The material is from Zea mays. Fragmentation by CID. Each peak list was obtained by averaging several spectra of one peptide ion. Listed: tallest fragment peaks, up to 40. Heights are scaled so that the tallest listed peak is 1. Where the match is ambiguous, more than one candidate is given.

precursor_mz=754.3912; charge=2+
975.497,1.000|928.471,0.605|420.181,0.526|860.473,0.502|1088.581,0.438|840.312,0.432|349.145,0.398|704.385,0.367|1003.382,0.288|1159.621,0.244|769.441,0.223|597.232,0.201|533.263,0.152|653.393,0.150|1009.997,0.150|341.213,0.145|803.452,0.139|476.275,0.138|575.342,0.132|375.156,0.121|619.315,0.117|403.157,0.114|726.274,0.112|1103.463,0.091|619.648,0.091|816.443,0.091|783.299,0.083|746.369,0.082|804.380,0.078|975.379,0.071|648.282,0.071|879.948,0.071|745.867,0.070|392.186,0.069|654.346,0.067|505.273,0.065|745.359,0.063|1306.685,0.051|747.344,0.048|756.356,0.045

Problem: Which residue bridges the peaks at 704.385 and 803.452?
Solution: The gap equals 99.067 and corresponds to valine (V), which has a residue mass of 99.068.

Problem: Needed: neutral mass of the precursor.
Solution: In daltons, 1506.768, from (m/z − 1.00728) × 2.

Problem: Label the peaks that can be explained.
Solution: y9 at 975.50; b4 at 420.18; y8 at 860.47; y10 at 1088.58; b3 at 349.15; y6 at 704.39; y11 at 1159.62; b5 at 533.26; y7 at 803.45; y4 at 476.28; y5 at 575.34; b4-NH3 at 403.16; prec-NH3²⁺ iso1 at 746.37; b8 at 804.38; b6 at 648.28; prec-NH3²⁺ at 745.87; a4 at 392.19; a5 at 505.27; y12 at 1306.69

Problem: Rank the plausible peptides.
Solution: SNFAIN(deam)GVEVSTIR - 99%